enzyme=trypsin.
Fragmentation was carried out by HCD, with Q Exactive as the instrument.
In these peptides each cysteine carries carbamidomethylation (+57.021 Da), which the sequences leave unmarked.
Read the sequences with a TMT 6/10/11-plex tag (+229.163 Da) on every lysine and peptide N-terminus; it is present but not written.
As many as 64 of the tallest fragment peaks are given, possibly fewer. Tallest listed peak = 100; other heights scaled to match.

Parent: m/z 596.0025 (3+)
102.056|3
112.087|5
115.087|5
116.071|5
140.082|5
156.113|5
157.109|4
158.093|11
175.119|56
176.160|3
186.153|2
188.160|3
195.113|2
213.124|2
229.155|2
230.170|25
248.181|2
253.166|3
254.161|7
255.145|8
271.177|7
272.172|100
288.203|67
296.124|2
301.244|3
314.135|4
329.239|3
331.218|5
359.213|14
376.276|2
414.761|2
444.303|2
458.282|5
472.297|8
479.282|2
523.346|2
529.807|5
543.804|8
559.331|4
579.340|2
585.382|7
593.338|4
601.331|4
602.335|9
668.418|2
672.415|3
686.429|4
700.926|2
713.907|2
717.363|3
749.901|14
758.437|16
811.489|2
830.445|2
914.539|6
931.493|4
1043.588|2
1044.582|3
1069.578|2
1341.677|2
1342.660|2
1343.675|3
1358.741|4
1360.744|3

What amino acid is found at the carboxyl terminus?
Arginine [R].

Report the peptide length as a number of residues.
Length: 13 residues.

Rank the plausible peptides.
VETLREEVPTDLR 0.99

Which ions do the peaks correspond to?
102.056 immonium E, 112.087 immonium R-NH3, 157.109 y1-H2O, 158.093 y1-NH3, 175.119 y1, 230.170 intact tag, 271.177 y2-NH3, 288.203 y2, 296.124 internal PTD-H2O, 301.244 a1, 314.135 internal PTD, 329.239 b1, 414.761 b5(2+), 458.282 b2, 479.282 b6(2+), 543.804 b7(2+), 559.331 b3, 593.338 b8(2+), 601.331 y5, 672.415 b4, 749.901 b11(2+), 811.489 b5-NH3, 1069.578 b7-NH3

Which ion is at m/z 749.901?
You are looking at b11(2+) at m/z 749.901, which corresponds to the first 11 residues (VETLREEVPTD), charge 2+.

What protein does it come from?
BSD domain-containing protein 1 (Bsdc1, Q80Y55), residues 351 to 363.

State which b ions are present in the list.
b1, b2, b3, b4, b5, b6, b7, b8 and b11.